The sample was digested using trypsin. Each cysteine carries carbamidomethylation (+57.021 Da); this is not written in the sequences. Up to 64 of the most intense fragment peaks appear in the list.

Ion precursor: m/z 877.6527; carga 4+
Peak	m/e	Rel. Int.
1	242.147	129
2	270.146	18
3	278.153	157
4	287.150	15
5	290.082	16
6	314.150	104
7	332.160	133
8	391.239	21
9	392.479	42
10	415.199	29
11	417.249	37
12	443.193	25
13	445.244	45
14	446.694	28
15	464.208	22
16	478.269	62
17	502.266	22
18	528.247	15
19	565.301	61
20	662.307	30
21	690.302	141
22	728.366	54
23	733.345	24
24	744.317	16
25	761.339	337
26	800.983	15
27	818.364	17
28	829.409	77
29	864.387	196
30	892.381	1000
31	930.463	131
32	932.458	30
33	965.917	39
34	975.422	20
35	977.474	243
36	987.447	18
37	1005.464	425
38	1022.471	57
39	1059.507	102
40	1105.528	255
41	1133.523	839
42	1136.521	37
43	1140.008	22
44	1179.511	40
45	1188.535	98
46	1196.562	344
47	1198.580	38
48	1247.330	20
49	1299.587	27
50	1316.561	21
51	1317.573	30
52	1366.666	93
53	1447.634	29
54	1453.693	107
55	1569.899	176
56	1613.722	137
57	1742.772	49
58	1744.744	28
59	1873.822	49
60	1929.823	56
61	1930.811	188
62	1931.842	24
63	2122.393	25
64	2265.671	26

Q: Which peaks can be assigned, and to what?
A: 278.153 [y(2)+ +MK] | 391.239 [y(3)+ +I] | 478.269 [y(4)+ +S] | 565.301 [y(5)+ +S] | 728.366 [y(6)+ +Y] | 829.409 [y(7)+ +T] | 930.463 [y(8)+ +T] | 1059.507 [y(9)+ +E] | 1196.562 [y(10)+ +H] | 1366.666 [y(12)+ +GI] | 1453.693 [y(13)+ +S] | 1613.722 [y(14)+ +C] | 1742.772 [y(15)+ +E] | 1873.822 [y(16)+ +M] | 965.917 [y(17)++ +G] | 1022.471 [y(18)++ +L] | 464.208 [b(3)+ +FRC] | 690.302 [b(5)+ +PE] | 761.339 [b(6)+ +A] | 892.381 [b(7)+ +M] | 446.694 [b(7)++] | 1005.464 [b(8)+ +L] | 1133.523 [b(9)+ +Q] | 287.150 [b(2)-NH3+] | 744.317 [b(6)-NH3+] | 987.447 [b(8)-H2O+] | 1299.587 [b(11)-H2O+] | 662.307 [a(5)+] | 733.345 [a(6)+] | 864.387 [a(7)+] | 977.474 [a(8)+] | 1105.528 [a(9)+] | 290.082 [EC internal] | 314.150 [PSF-H2O internal] | 332.160 [PSF internal] | 445.244 [PSFL internal] | 502.266 [PSFLG internal]

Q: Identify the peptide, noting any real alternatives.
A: FRCPEAMLQPSFLGMECSGIHETTYSSIMK 0.99

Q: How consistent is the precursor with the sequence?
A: Calc. m/z 877.6523, error +0.5 ppm.